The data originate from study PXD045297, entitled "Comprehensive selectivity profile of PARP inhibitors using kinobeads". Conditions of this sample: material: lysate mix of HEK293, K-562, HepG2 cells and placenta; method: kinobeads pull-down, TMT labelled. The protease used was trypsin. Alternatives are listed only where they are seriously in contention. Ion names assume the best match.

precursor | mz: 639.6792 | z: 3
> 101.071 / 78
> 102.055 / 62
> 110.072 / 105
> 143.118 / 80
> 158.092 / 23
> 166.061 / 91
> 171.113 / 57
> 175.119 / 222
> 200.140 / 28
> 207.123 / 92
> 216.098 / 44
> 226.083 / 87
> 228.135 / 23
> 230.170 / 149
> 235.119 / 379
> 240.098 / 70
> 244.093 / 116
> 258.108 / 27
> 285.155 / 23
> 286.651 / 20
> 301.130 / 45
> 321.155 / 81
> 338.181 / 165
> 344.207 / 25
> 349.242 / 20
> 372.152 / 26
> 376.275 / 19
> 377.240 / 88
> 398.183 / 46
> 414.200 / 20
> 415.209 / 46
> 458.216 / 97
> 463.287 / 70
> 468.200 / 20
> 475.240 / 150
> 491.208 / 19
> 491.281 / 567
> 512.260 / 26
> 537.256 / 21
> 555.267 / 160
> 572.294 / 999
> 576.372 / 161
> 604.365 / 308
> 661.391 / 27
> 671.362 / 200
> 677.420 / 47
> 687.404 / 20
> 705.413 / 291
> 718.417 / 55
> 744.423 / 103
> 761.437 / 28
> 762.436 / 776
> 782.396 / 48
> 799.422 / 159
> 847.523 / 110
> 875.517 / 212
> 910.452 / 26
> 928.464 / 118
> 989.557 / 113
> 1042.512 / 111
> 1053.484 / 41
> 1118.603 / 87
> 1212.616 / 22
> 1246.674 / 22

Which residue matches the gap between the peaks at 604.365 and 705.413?
The difference is 101.048, which corresponds to threonine (T), residue mass 101.048.

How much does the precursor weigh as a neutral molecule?
1916.016 Da, found by subtracting 1.00728 from the m/z and multiplying the difference by 3.

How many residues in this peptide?
The peptide is 14 residues long.

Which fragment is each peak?
m/z 175.12: y1 +R
m/z 338.18: y2 +Y
m/z 475.24: y3 +H
m/z 572.29: y4 +P
m/z 286.65: y4(2+)
m/z 671.36: y5 +V
m/z 799.42: y6 +Q
m/z 928.46: y7 +E
m/z 1042.51: y8 +N
m/z 1212.62: y10 +GL
m/z 377.24: b1 +(+229.16)-F
m/z 491.28: b2 +N
m/z 604.37: b3 +L
m/z 705.41: b4 +T
m/z 762.44: b5 +G
m/z 875.52: b6 +L
m/z 989.56: b7 +N
m/z 1118.60: b8 +E
m/z 1246.67: b9 +Q
m/z 158.09: y1-NH3
m/z 321.16: y2-NH3
m/z 458.22: y3-NH3
m/z 555.27: y4-NH3
m/z 782.40: y6-NH3
m/z 910.45: y7-H2O
m/z 687.40: b4-H2O
m/z 744.42: b5-H2O
m/z 349.24: a1
m/z 463.29: a2
m/z 576.37: a3
m/z 677.42: a4
m/z 847.52: a6
m/z 143.12: internal GL-CO
m/z 171.11: internal GL
m/z 200.14: internal NL-CO
m/z 207.12: internal PH-CO
m/z 216.10: internal NE-CO
m/z 226.08: internal NE-H2O
m/z 228.14: internal NL
m/z 235.12: internal PH
m/z 240.10: internal EQ-H2O
m/z 244.09: internal NE
m/z 258.11: internal EQ
m/z 285.16: internal GLN
m/z 301.13: internal HY
m/z 372.15: internal NEQ
m/z 398.18: internal PHY
m/z 414.20: internal GLNE
m/z 101.07: Imm-Q
m/z 102.06: Imm-E
m/z 110.07: Imm-H
m/z 230.17: tag ion

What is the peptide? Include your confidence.
1. (+229.16)-FNLTGLNEQVPHYR (0.99)

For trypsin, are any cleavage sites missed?
No site was missed.

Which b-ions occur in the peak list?
b1, b2, b3, b4, b5, b6, b7, b8 and b9.